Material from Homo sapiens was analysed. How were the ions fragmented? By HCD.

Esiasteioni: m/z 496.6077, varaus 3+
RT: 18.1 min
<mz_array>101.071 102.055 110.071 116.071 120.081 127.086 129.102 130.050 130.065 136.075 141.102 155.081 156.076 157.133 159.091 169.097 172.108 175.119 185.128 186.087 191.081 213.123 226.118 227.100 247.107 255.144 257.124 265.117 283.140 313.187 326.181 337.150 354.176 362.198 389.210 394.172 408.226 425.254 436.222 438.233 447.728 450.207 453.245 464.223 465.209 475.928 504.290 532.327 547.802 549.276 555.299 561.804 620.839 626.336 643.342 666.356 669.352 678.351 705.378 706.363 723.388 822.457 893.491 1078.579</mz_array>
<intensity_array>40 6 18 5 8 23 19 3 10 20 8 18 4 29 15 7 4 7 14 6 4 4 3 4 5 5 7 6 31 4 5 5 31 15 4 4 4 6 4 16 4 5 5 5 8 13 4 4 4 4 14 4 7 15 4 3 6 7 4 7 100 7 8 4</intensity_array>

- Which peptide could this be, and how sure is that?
  ALQPGQAVPAGSHVR (secure)

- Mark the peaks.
  immonium Q (101.071), immonium H (110.071), a2 (157.133), y1 (175.119), b2 (185.128), internal PAG (226.118), internal GQA (257.124), internal QPG (283.140), b3 (313.187), internal PGQA (354.176), y7²⁺ (362.198), internal PAGSH (450.207), internal PGQAV (453.245), internal PAGSHV (549.276), y5 (555.299), y6 (626.336), y13-H2O²⁺ (643.342), b7 (666.356), y7-H2O (705.378), y7-NH3 (706.363), y7 (723.388), y8 (822.457), y9 (893.491), y11 (1078.579)

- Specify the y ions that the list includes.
  y1, y5, y6, y7, y8, y9 and y11.